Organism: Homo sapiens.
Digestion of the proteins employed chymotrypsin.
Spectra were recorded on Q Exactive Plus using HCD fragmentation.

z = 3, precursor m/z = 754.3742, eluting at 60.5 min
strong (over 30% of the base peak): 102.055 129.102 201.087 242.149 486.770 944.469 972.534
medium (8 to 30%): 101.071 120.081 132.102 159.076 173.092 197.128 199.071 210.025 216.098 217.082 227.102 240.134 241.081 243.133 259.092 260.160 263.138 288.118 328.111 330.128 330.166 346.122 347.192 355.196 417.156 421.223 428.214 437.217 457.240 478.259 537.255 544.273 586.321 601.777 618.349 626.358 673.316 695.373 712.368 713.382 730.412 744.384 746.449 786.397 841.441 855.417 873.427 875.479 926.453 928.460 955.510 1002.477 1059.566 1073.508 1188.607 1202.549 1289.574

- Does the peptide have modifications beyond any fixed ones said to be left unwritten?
  No, nothing to report.

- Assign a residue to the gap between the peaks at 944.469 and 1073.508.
  The gap comes to 129.039. The residue that fits is glutamate (E), residue mass 129.043.

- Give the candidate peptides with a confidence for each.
  AEKQSELSAEESPEKLGTSQL
How sure: near certain
Next best: none

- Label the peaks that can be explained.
  Imm-Q 101.071
Imm-E 102.055
y1 132.102
internal-SA 159.076
a2 173.092
internal-SE-18 199.071
b2 201.087
internal-QS 216.098
internal-SE 217.082
internal-PE 227.102
internal-EE-18 241.081
y2-18 242.149
y2-17 243.133
internal-EE 259.092
y2 260.160
internal-SAE 288.118
internal-EES-18 328.111
internal-AEE 330.128
y3-17 330.166
internal-EES 346.122
y3 347.192
internal-PEK 355.196
b8-18^2+ 428.214
b8^2+ 437.217
b4 457.240
y9-17^2+ 478.259
y9^2+ 486.770
b10^2+ 537.255
b5 544.273
b11^2+ 601.777
y6 618.349
b6 673.316
b7 786.397
b8-18 855.417
b8 873.427
y8 875.479
b9-18 926.453
b9 944.469
y9-17 955.510
y9 972.534
y10 1059.566
b10 1073.508
y11 1188.607
b11 1202.549
b12 1289.574